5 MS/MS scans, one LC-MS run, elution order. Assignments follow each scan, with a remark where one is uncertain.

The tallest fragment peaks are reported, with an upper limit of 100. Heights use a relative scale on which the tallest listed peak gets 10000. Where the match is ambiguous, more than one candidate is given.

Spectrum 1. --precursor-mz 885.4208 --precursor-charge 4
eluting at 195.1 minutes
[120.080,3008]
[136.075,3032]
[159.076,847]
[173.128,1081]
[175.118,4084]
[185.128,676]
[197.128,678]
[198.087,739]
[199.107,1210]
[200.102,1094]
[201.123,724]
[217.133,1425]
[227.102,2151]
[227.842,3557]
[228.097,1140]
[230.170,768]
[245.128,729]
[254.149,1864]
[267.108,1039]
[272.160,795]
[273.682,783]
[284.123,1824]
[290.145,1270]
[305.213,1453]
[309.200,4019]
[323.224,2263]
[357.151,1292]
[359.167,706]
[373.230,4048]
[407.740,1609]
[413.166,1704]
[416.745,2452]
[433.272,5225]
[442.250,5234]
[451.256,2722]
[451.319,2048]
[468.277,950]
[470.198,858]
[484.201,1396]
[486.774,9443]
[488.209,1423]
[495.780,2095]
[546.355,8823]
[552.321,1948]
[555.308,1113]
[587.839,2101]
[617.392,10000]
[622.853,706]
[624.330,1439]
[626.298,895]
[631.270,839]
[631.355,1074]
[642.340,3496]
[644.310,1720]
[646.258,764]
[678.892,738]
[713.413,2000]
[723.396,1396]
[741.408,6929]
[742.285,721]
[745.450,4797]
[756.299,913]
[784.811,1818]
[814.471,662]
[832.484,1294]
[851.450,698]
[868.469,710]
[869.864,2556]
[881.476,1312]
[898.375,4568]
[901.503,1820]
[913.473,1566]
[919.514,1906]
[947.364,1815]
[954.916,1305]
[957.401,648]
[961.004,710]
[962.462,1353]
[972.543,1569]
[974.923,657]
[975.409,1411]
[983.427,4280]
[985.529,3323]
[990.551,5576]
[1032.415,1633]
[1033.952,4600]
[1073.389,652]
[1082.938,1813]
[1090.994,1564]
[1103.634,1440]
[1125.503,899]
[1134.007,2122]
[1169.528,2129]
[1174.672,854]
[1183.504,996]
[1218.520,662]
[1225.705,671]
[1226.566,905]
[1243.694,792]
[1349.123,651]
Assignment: (+304.21)-QLAQSSALASLTGLGGLGGYGSGDSEDERS(+79.97)DR - confident, 99%
Mods: a TMTpro tag on the N-terminus and phosphorylation on S30
Taxon: Homo sapiens
Precursor neutral mass: 3537.654 Da
Peaks accounted for: 136.075 [imm. Y], 159.076 [internal SA], 173.128 [internal SL-CO], 175.118 [y1], 185.128 [internal LA], 200.102 [internal AQ], 201.123 [internal SL], 254.149 [internal SAL-H2O], 272.160 [internal SAL], 290.145 [y2], 305.213 [intact tag], 359.167 [y3-H3PO4], 433.272 [b1], 488.209 [y8-H3PO4²⁺], 546.355 [b2], 617.392 [b3], 644.310 [y5-H3PO4], 646.258 [y12-H3PO4²⁺], 742.285 [y5], 745.450 [b4], 756.299 [y14-H3PO4²⁺], 784.811 [y15-H3PO4²⁺], 814.471 [b5-H2O], 832.484 [b5], 869.864 [y17-H3PO4²⁺], 898.375 [y18-H3PO4²⁺], 901.503 [b6-H2O], 919.514 [b6], 947.364 [y18²⁺], 954.916 [y19-H3PO4²⁺], 972.543 [b7-H2O], 975.409 [y8-H3PO4], 983.427 [y20-H3PO4²⁺], 990.551 [b7], 1032.415 [y20²⁺], 1033.952 [y21-H3PO4²⁺], 1073.389 [y8], 1082.938 [y21²⁺], 1103.634 [b8], 1134.007 [y23-H3PO4²⁺], 1169.528 [y24-H3PO4²⁺], 1174.672 [b9], 1218.520 [y24²⁺], 1243.694 [b10-H2O]

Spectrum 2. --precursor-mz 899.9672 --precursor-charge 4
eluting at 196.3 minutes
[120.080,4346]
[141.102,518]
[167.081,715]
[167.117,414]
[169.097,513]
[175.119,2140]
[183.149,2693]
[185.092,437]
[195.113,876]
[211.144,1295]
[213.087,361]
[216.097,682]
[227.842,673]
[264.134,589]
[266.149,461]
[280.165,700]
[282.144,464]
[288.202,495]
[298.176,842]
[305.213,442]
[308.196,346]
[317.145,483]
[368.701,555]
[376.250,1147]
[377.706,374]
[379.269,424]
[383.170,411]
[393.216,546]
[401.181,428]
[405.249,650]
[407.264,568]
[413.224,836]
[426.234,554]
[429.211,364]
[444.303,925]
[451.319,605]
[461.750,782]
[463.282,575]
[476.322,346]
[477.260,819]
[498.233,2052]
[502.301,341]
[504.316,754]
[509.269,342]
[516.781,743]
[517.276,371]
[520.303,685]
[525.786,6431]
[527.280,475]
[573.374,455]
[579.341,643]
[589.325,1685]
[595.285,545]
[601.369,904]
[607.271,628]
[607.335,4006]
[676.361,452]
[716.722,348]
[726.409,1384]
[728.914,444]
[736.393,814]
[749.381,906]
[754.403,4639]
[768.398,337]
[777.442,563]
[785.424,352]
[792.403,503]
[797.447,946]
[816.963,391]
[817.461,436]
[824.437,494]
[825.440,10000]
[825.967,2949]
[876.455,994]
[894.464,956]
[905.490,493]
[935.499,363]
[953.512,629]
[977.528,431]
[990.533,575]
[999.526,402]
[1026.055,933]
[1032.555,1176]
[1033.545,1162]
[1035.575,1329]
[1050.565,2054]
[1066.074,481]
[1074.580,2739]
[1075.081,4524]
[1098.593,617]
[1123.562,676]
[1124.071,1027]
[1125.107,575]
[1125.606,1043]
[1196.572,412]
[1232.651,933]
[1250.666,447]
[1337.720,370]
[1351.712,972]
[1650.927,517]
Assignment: (+304.21)-ASGSFAPISQTPPSFS(+79.97)PPPPLVPPAPEDLRR - likely, 80%; or (+304.21)-ASGSFAPISQTPPS(+79.97)FSPPPPLVPPAPEDLRR - unlikely, 20%
Taxon: Homo sapiens
Precursor neutral mass: 3595.840 Da
Peaks accounted for (top candidate): 120.080 [imm. F], 141.102 [internal AP-CO], 167.081 [internal PS-H2O], 167.117 [internal PP-CO], 169.097 [internal AP], 175.119 [y1], 183.149 [internal PI-CO], 185.092 [internal PS], 195.113 [internal PP], 211.144 [internal PI], 216.097 [internal SQ], 264.134 [internal PPS-H2O], 266.149 [internal PPA], 280.165 [y4²⁺], 282.144 [internal PPS], 298.176 [internal PIS], 305.213 [intact tag], 308.196 [internal PPL], 317.145 [internal SQT], 376.250 [b1], 393.216 [y6²⁺], 405.249 [internal PPPL], 407.264 [internal PPLV], 426.234 [internal PISQ], 429.211 [internal PPSF], 444.303 [y3], 463.282 [b2], 477.260 [y8²⁺], 502.301 [internal PPPPL], 504.316 [internal PPPLV], 516.781 [y9-H2O²⁺], 517.276 [y9-NH3²⁺], 520.303 [b3], 525.786 [y9²⁺], 527.280 [internal PISQT], 579.341 [a4], 589.325 [b4-H2O], 601.369 [internal PPPPLV], 607.271 [internal PPAPED], 607.335 [b4], 726.409 [a5], 728.914 [y13²⁺], 736.393 [b5-H2O], 749.381 [y20³⁺], 754.403 [b5], 768.398 [y6-NH3], 777.442 [y14²⁺], 785.424 [y6], 797.447 [a6], 816.963 [y15-H2O²⁺], 817.461 [y15-NH3²⁺], 825.440 [b6], 825.967 [y15²⁺], 935.499 [y8-H2O], 953.512 [y8], 977.528 [y18-H3PO4²⁺], 1026.055 [y19-H3PO4²⁺], 1032.555 [y9-H2O], 1033.545 [y9-NH3], 1035.575 [b8], 1050.565 [y9], 1074.580 [y20-H3PO4²⁺], 1075.081 [y20-H3PO4²⁺ M+1], 1123.562 [y20²⁺], 1124.071 [y20²⁺ M+1], 1125.107 [y21-H3PO4²⁺], 1125.606 [y21-H3PO4²⁺ M+1], 1232.651 [b10-H2O], 1250.666 [b10], 1337.720 [y25-H3PO4²⁺], 1351.712 [b11], 1650.927 [y15]

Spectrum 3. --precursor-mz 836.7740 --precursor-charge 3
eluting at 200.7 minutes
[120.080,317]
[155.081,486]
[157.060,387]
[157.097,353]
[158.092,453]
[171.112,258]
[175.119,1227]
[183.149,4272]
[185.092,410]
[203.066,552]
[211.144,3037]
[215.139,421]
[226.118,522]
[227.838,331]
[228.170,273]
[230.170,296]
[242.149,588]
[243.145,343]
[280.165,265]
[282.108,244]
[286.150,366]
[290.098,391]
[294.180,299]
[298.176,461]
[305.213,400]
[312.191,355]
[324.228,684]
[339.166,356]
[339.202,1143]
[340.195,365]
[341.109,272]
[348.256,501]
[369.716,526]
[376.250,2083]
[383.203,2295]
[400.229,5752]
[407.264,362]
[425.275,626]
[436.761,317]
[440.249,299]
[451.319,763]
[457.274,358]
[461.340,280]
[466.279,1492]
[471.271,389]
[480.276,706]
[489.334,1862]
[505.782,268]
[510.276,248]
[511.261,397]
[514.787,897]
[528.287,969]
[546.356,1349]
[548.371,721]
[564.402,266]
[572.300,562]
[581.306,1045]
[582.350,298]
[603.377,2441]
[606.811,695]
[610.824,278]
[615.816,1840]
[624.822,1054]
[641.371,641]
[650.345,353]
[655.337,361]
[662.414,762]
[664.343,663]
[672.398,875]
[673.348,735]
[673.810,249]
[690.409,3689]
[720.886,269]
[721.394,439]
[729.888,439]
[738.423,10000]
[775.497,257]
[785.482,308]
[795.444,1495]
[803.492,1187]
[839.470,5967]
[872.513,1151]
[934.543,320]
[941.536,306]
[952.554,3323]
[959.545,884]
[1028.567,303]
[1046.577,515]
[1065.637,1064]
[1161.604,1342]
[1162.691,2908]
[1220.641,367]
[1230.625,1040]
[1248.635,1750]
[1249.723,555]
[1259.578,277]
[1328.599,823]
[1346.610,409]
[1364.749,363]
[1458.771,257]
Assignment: (+304.21)-ALGGSLS(+79.97)SSDSPLLTPLQPGAR - probable, 95%; or (+304.21)-ALGGSLSS(+79.97)SDSPLLTPLQPGAR - unlikely, 5%
Mods: a TMTpro tag on the N-terminus and phosphorylation on S7
Taxon: Homo sapiens
Precursor neutral mass: 2507.300 Da
Peaks accounted for (top candidate): 155.081 [internal PG], 157.097 [internal SP-CO], 158.092 [y1-NH3], 171.112 [internal LG], 175.119 [y1], 183.149 [internal PL-CO], 185.092 [internal SP], 203.066 [internal SD], 211.144 [internal PL], 215.139 [internal LT], 226.118 [internal QP], 242.149 [internal LQ], 280.165 [internal SPL-H2O], 286.150 [y3-NH3], 290.098 [internal SSD], 294.180 [internal LTP-H2O], 298.176 [internal SPL], 305.213 [intact tag], 312.191 [internal LTP], 324.228 [internal PLL], 339.202 [internal PLQ], 348.256 [a1], 369.716 [y7²⁺], 376.250 [b1], 383.203 [y4-NH3], 400.229 [y4], 425.275 [internal PLLT], 440.249 [internal TPLQ], 461.340 [a2], 489.334 [b2], 511.261 [y5-NH3], 528.287 [y5], 546.356 [b3], 603.377 [b4], 641.371 [y6], 662.414 [a5], 672.398 [b5-H2O], 690.409 [b5], 721.394 [y7-NH3], 738.423 [y7], 775.497 [a6], 785.482 [b6-H2O], 803.492 [b6], 839.470 [y8], 872.513 [b7-H3PO4], 934.543 [y9-H2O], 952.554 [y9], 959.545 [b8-H3PO4], 1046.577 [b9-H3PO4], 1065.637 [y10], 1161.604 [b10-H3PO4], 1162.691 [y11], 1248.635 [b11-H3PO4], 1249.723 [y12], 1259.578 [b10], 1328.599 [b11-H2O], 1346.610 [b11], 1364.749 [y13], 1458.771 [b13-H3PO4]

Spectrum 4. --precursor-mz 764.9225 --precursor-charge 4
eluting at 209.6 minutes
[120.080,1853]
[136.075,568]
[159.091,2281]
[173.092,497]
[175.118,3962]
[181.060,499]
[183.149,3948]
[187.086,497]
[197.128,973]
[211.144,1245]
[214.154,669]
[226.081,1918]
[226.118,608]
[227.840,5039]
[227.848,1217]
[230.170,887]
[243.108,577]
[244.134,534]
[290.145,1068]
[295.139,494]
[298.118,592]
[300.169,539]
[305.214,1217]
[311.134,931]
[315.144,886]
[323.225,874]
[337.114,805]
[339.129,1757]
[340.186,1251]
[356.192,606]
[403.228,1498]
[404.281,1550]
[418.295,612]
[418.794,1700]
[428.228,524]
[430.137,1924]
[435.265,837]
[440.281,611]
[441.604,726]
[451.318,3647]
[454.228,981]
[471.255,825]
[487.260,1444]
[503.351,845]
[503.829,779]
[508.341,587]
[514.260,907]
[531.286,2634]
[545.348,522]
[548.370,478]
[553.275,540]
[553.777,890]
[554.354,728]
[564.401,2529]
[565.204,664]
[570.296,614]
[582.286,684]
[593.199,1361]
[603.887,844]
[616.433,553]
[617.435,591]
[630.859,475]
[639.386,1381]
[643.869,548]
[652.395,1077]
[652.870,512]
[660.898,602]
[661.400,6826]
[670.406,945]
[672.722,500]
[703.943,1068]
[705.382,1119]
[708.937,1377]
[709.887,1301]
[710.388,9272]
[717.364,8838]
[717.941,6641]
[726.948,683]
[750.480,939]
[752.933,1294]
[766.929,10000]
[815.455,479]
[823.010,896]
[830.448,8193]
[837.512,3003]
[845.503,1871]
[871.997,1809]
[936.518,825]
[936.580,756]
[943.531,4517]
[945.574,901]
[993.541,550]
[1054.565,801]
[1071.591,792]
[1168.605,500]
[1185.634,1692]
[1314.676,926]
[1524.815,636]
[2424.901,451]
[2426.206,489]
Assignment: (+304.21)-VK(+304.21)TS(+79.97)TVDLPIENQLLWQIDR - likely, 65%; or (+304.21)-VK(+304.21)T(+79.97)STVDLPIENQLLWQIDR - unlikely, 30%
Taxon: Homo sapiens
Precursor neutral mass: 3055.661 Da
Peaks accounted for (top candidate): 159.091 [imm. W], 175.118 [y1], 183.149 [internal LP-CO], 211.144 [internal LP], 243.108 [internal NQ], 290.145 [y2], 300.169 [internal LW], 305.214 [intact tag], 315.144 [internal WQ], 340.186 [internal PIE], 356.192 [internal NQL], 403.228 [y3], 404.281 [b1], 418.794 [b2²⁺], 428.228 [internal LWQ], 454.228 [internal PIEN], 503.829 [b4-H3PO4²⁺], 514.260 [y4-NH3], 531.286 [y4], 554.354 [b5-H3PO4²⁺], 582.286 [internal PIENQ], 603.887 [b6-H3PO4²⁺], 643.869 [b6-H2O²⁺], 652.870 [b6²⁺], 661.400 [b7-H3PO4²⁺], 705.382 [y11-H2O²⁺], 710.388 [b7²⁺], 717.364 [y5], 717.941 [b8-H3PO4²⁺], 766.929 [b8²⁺], 815.455 [b9²⁺], 823.010 [b10-H3PO4²⁺], 830.448 [y6], 871.997 [b10²⁺], 936.518 [b11²⁺], 943.531 [y7], 993.541 [b12²⁺], 1054.565 [y8-NH3], 1071.591 [y8], 1168.605 [y9-NH3], 1185.634 [y9], 1314.676 [y10], 1524.815 [y12]

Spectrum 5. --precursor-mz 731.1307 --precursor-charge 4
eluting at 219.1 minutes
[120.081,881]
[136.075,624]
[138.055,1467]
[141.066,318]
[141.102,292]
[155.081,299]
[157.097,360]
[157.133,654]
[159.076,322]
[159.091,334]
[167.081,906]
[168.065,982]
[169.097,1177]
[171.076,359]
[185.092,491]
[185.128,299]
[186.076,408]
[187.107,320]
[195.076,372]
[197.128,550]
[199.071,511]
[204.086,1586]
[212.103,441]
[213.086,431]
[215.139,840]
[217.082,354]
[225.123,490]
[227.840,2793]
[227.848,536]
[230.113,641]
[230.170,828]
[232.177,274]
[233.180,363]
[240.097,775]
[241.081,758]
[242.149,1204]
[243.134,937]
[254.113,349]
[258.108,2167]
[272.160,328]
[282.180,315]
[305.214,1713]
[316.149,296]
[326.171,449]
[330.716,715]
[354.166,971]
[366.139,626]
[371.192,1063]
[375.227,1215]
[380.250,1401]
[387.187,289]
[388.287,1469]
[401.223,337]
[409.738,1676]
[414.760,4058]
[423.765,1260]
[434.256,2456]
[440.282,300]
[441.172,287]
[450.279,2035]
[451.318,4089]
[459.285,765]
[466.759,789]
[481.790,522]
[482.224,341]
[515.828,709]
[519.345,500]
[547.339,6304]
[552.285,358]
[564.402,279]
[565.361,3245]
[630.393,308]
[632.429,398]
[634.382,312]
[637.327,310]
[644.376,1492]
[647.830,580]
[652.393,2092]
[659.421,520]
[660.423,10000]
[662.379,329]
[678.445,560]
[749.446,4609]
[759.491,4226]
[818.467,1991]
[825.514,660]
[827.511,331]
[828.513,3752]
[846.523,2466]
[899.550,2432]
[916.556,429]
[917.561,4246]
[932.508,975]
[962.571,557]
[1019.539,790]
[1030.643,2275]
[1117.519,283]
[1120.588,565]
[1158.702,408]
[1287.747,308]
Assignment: (+304.21)-ELLVSALQELESSTSNS(+79.97)PSNK(+304.21) - confident, 99%
Mods: a TMTpro tag on the N-terminus, phosphorylation on S17 and a TMTpro tag on K21
Taxon: Homo sapiens
Precursor neutral mass: 2920.494 Da
Peaks accounted for: 141.066 [internal SA-H2O], 157.097 [internal PS-CO], 157.133 [internal AL-CO], 159.076 [internal SA], 167.081 [internal PS-H2O], 169.097 [internal VS-H2O], 185.092 [internal PS], 185.128 [internal AL], 187.107 [internal VS], 199.071 [internal ES-H2O], 215.139 [internal EL-CO], 217.082 [internal ES], 225.123 [internal EL-H2O], 230.113 [internal QE-CO], 240.097 [internal QE-H2O], 242.149 [internal LQ], 243.134 [internal EL], 258.108 [internal QE], 272.160 [internal SAL], 305.214 [intact tag], 371.192 [internal LQE], 375.227 [y4²⁺], 409.738 [y5-H3PO4²⁺], 434.256 [b1], 451.318 [y1], 466.759 [y6-H3PO4²⁺], 519.345 [a2], 547.339 [b2], 565.361 [y2], 632.429 [a3], 634.382 [y3-H2O], 647.830 [y10-H3PO4²⁺], 652.393 [y3], 660.423 [b3], 749.446 [y4], 759.491 [b4], 818.467 [y5-H3PO4], 828.513 [b5-H2O], 846.523 [b5], 899.550 [b6-H2O], 917.561 [b6], 932.508 [y6-H3PO4], 1019.539 [y7-H3PO4], 1030.643 [b7], 1117.519 [y7], 1120.588 [y8-H3PO4], 1158.702 [b8], 1287.747 [b9]

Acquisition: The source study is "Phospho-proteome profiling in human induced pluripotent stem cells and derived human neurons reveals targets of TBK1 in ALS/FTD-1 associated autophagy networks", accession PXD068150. Species: Homo sapiens. The enzyme used for digestion was trypsin. Fragmentation used: HCD.